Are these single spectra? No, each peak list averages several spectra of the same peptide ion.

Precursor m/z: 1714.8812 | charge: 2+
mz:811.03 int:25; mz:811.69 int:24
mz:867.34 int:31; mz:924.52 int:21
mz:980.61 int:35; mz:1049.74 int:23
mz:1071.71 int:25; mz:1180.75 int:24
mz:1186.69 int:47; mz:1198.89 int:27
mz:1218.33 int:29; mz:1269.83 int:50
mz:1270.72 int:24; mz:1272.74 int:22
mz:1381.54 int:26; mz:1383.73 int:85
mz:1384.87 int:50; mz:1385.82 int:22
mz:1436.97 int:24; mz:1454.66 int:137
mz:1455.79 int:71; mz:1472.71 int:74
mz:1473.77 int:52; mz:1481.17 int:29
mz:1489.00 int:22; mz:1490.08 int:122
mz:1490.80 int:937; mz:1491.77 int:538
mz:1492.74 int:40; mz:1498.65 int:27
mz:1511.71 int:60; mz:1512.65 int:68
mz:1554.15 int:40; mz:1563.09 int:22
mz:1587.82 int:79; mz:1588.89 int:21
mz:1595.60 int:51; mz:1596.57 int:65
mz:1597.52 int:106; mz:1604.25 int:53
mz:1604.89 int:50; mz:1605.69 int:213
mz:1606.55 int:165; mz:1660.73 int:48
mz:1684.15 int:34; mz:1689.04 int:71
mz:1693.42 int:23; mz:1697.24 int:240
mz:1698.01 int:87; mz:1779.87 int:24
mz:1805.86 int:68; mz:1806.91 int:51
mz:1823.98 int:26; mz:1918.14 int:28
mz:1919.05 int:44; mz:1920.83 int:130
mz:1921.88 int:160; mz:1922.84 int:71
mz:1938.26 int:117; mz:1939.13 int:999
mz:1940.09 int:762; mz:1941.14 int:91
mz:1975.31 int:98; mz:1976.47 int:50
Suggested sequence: (+304.21)-HTGPGILSMANAGPNTN(+0.98)GSQFFIC(+57.02)TVK(+304.21) [98%]
Calculated monoisotopic mass: 3427.7478 Da
Explained intensity: 73%
Bonds covered: 11 of 26
From protein: Peptidyl-prolyl cis-trans isomerase CYP20-3, chloroplastic (CYP20-3, P34791)
Interpreted peaks:
m/z 867.34: b6
m/z 924.52: y5
m/z 980.61: b7
m/z 1049.74: b8-H2O
m/z 1071.71: y6
m/z 1180.75: b9-H2O
m/z 1269.83: b10
m/z 1270.72: b10 isotope
m/z 1383.73: b11
m/z 1384.87: b11 isotope
m/z 1454.66: b12
m/z 1455.79: b12 isotope
m/z 1472.71: y10-H2O
m/z 1490.08: b26(2+)
m/z 1490.80: y10
m/z 1491.77: y10 isotope
m/z 1511.71: b13
m/z 1512.65: b13 isotope
m/z 1587.82: y11-H2O
m/z 1605.69: y11
m/z 1606.55: y11 isotope
m/z 1805.86: b16-H2O
m/z 1823.98: b16
m/z 1918.14: y14
m/z 1920.83: b17-H2O
m/z 1921.88: b17-H2O isotope
m/z 1939.13: b17
m/z 1940.09: b17 isotope

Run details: Sample from Arabidopsis thaliana. Method used for fragmentation: CID. Expect fragment mass errors of up to 0.5 m/z.